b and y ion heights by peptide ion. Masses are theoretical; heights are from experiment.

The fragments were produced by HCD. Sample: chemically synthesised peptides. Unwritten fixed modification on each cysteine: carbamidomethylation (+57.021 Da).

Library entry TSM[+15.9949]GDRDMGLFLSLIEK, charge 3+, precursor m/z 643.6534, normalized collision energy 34
m=147.113 i=380 [y1]
m=189.087 i=270 [b2]
m=276.155 i=460 [y2]
m=389.239 i=350 [y3]
m=390.153 i=110 [b7++]
m=484.184 i=50 [b9++]
m=502.324 i=180 [y4]
m=540.726 i=80 [b10++]
m=589.356 i=1000 [y5]
m=702.440 i=830 [y6]
m=711.395 i=70 [y12++]
m=779.299 i=200 [b7]
m=797.419 i=420 [y14++]
m=849.508 i=640 [y7]
m=870.937 i=270 [y15++]
m=910.339 i=60 [b8]
m=914.453 i=110 [y16++]
m=962.592 i=60 [y8]
m=967.361 i=540 [b9]
m=1019.614 i=100 [y9]
m=1080.445 i=380 [b10]
m=1227.513 i=100 [b11]

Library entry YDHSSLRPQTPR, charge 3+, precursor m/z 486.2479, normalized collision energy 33
m=175.119 i=40 [y1]
m=272.172 i=20 [y2]
m=279.098 i=40 [b2]
m=299.669 i=40 [y5++]
m=373.219 i=20 [y3]
m=377.720 i=20 [y6++]
m=416.156 i=80 [b3]
m=430.206 i=20 [b7++]
m=434.262 i=40 [y7++]
m=477.778 i=260 [y8++]
m=521.294 i=1000 [y9++]
m=589.823 i=460 [y10++]
m=598.331 i=110 [y5]
m=647.337 i=220 [y11++]

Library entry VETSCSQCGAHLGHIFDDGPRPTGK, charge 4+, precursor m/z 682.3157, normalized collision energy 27
m=147.113 i=10 [y1]
m=229.118 i=540 [b2]
m=330.166 i=80 [b3]
m=356.709 i=160 [y7++]
m=414.222 i=90 [y8++]
m=545.270 i=20 [y10++]
m=549.618 i=30 [y15+++]
m=592.304 i=30 [y17+++]
m=601.812 i=20 [y11++]
m=645.648 i=60 [y18+++]
m=670.341 i=20 [y12++]
m=688.334 i=40 [y19+++]
m=698.852 i=70 [y13++]
m=712.410 i=90 [y7]
m=717.345 i=220 [y20+++]
m=755.394 i=40 [y14++]
m=770.688 i=300 [y21+++]
m=799.699 i=360 [y22+++]
m=823.924 i=50 [y15++]
m=833.382 i=1000 [y23+++]
m=859.442 i=20 [y16++]
m=876.396 i=140 [y24+++]
m=887.953 i=60 [y17++]
m=942.464 i=30 [y9]
m=950.409 i=20 [b17++]
m=967.968 i=80 [y18++]
m=1007.923 i=10 [b18++]
m=1031.997 i=20 [y19++]
m=1075.513 i=70 [y20++]
m=1089.532 i=50 [y10]
m=1155.529 i=20 [y21++]

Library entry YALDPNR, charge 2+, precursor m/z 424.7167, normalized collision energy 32
m=175.119 i=90 [y1]
m=235.108 i=180 [b2]
m=289.162 i=10 [y2]
m=386.215 i=1000 [y3]
m=501.242 i=90 [y4]
m=614.326 i=220 [y5]
m=685.363 i=170 [y6]

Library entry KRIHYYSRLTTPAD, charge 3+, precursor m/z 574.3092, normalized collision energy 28
m=134.045 i=221 [y1]
m=205.082 i=13 [y2]
m=268.177 i=52 [b4++]
m=302.135 i=390 [y3]
m=349.708 i=117 [b5++]
m=403.182 i=39 [y4]
m=431.240 i=65 [b6++]
m=535.346 i=52 [b4]
m=552.807 i=26 [b8++]
m=659.873 i=65 [b10++]
m=710.396 i=1000 [b11++]
m=794.441 i=545 [b13++]
m=860.447 i=39 [y8]
m=1023.511 i=39 [y9]